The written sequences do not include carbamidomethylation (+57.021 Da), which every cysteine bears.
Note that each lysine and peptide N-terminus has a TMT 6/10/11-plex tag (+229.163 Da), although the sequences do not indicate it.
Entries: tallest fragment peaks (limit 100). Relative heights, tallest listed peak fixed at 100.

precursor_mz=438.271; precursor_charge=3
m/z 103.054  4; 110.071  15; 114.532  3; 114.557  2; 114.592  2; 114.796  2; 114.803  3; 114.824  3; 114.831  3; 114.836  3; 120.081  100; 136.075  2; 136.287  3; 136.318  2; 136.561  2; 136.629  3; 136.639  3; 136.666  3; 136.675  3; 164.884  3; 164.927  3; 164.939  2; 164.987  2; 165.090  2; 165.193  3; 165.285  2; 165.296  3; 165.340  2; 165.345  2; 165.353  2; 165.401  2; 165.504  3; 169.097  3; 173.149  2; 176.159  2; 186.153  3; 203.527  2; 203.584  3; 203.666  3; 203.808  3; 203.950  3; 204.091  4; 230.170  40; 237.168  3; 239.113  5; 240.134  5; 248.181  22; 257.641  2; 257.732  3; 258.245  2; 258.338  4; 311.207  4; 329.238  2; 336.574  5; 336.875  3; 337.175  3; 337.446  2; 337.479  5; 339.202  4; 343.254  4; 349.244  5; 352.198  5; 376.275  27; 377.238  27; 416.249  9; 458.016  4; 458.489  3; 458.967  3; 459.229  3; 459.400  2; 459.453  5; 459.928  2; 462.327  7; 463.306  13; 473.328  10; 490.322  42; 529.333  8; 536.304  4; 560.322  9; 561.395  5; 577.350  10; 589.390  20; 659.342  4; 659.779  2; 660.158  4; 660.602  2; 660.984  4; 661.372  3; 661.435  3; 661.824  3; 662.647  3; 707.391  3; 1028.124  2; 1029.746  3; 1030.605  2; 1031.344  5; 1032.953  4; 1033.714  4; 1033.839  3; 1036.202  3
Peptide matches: {"FLVFNSK": "50%", "FIVFNSK": "50%"}
Mass alone cannot separate the I and L versions.
Neutral mass: 1311.791 Da
What each peak is (top candidate): [(120.081, "imm(F)"), (490.322, "b(2)"), (230.170, "tag ion"), (377.238, "b(1)"), (376.275, "y(1)"), (589.390, "b(3)"), (463.306, "y(2)"), (577.350, "y(3)"), (560.322, "y(3)-NH3"), (462.327, "a(2)"), (561.395, "a(3)"), (349.244, "a(1)"), (707.391, "y(4)-NH3")]

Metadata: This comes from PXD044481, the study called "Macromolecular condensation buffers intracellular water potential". The sample was obtained from Mus musculus. Primary mouse lung fibroblasts were adapted for two weeks to different temperatures and medium osmolarities to study proteome and phosphoproteome adaptation to changes in water potential. Ten samples (five conditions in duplicate) were TMT-labelled, pooled and fractionated. Conditions of this sample: material: primary lung fibroblasts; tmt channels: control, hypoosmotic, hyperosmotic, low temperature, high temperature (duplicates) mixed in one run. Enzyme: trypsin. Tandem mass spectra were obtained on Q Exactive by means of HCD fragmentation.